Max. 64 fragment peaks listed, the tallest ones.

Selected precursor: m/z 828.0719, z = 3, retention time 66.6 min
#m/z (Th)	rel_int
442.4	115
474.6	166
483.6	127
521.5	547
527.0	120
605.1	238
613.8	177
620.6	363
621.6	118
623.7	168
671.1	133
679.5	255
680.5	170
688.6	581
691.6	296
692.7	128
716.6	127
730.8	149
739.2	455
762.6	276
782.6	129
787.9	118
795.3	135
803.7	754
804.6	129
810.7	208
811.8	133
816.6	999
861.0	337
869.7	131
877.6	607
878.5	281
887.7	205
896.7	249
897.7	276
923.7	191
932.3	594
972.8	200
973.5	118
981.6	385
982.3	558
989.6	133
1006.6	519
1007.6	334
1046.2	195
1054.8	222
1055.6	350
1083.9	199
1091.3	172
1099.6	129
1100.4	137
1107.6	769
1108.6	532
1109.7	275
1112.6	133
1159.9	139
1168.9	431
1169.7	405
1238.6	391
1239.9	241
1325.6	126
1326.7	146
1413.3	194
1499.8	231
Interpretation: HFKEPSSAVSSSMTEDAAVFGGLK
How sure: 99%
Mods: none
Elemental formula: C108H168N28O37S
Explained intensity: 59%
Bond coverage: 14 of 23
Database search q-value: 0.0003
Precursor neutral mass: 2481.194 Da
Stretches of unproven order: K3-V9, F20-G21, G22-L23
Annotated peaks:
* 521.5 = y5
* 620.6 = y6
* 691.6 = y7
* 762.6 = y8
* 877.6 = y9
* 1006.6 = y10
* 1107.6 = y11
* 1238.6 = y12
* 1325.6 = y13
* 1499.8 = y15
* 1099.6 = y22²⁺
* 782.6 = y23³⁺
* 688.6 = b13²⁺
* 739.2 = b14²⁺
* 803.7 = b15²⁺
* 861.0 = b16²⁺
* 896.7 = b17²⁺
* 932.3 = b18²⁺
* 981.6 = b19²⁺
* 1083.9 = b21²⁺
* 1168.9 = b23²⁺
* 989.6 = y10-NH3
* 679.5 = b13-H2O²⁺
* 887.7 = b17-H2O²⁺
* 1046.2 = b20-H2O²⁺
* 621.6 = y6+i
* 692.7 = y7+i
* 878.5 = y9+i
* 1007.6 = y10+i
* 1108.6 = y11+i

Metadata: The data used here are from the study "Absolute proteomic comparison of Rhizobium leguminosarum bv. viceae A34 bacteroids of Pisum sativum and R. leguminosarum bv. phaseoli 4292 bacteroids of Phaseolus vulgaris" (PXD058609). Experimental condition: material: root nodule bacteroids. Proteolytic enzyme: trypsin. Instrument: LTQ Orbitrap (fragmentation by CID). Fragment m/z values are accurate only to about 0.5.